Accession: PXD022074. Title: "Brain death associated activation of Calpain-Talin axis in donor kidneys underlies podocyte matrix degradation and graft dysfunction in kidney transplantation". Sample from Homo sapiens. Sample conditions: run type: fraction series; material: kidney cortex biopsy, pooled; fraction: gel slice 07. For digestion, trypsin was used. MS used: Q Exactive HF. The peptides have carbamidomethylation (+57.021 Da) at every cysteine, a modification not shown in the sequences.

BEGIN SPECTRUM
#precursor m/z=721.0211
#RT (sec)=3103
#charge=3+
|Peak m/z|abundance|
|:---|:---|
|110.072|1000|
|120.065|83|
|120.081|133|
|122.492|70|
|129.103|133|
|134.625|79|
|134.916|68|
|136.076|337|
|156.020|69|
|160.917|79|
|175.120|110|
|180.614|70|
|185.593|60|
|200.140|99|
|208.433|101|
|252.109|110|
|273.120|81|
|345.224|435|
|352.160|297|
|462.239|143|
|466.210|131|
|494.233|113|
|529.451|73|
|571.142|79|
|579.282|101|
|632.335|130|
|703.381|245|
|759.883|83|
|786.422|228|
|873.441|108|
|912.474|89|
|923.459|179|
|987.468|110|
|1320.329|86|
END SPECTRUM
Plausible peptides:
1) DVHNIYGLYVHM(ox)ATADGLR (prob. 99%)
Molecular formula: C95H145N27O29S; Theoretical neutral mass: 2160.0422 Da; Precursor error: -0.3 ppm; Matched intensity: 63%; Cleavages seen: 9 of 18; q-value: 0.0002; Taxon: Homo sapiens; Precursor neutral mass: 2160.041 Da
Ion assignments: 110.07 imm H; 136.08 imm Y; 175.12 y1; 252.11 internal-HN; 345.22 y3; 352.16 b3; 462.24 y9-CH4SO 2+; 466.21 b4; 494.23 y9 2+; 579.28 b5; 632.34 y6; 703.38 y7; 912.47 b8; 987.47 y9